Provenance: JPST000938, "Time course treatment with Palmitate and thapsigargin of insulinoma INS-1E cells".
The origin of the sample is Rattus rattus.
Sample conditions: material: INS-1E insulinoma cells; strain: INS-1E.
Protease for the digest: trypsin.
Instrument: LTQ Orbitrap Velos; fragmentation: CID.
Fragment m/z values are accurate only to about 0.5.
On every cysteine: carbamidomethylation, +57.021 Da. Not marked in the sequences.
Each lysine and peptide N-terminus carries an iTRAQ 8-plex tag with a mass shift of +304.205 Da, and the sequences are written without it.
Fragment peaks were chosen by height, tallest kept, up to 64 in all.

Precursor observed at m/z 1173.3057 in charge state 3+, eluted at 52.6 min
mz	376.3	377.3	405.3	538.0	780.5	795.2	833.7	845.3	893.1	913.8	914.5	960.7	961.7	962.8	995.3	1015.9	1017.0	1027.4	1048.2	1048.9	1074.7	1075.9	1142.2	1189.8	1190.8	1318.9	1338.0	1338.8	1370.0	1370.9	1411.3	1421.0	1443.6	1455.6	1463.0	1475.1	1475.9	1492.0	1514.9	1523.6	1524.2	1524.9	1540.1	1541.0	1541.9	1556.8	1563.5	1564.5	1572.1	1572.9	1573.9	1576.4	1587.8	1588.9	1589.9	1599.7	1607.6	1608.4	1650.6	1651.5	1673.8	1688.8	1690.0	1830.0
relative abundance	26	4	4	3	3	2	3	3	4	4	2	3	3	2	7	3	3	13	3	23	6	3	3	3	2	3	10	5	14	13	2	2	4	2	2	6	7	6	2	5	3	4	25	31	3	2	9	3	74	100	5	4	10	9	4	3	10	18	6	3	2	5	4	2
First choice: APPPLPPVYSM(ox)ETETPTAEDIQLLKR
Certainty: very likely
Modified residues: oxidation on M11; Chemical formula: C144[13C]14H257N37[15N]2O48S; Intensity explained: 32%; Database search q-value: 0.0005; Measured neutral mass: 3516.895 Da; Stretches of unproven order: P4-L5, P6-E12, T13-E14, P16-A18, I21-Q22, L23-R26
Explained peaks:
ion	m/z
y25^2	1572.1
b1	376.3
y21^2	1370.0
y11	1587.8
y11 13C	1588.9
y6	1074.7
y23^2	1475.1
y12	1688.8
y12 13C	1690.0
b1 13C	377.3
y6 13C	1075.9
y7	1189.8
b5	780.5
y4	833.7
b12	1599.7
y8	1318.9
b14	1830.0
y7 13C	1190.8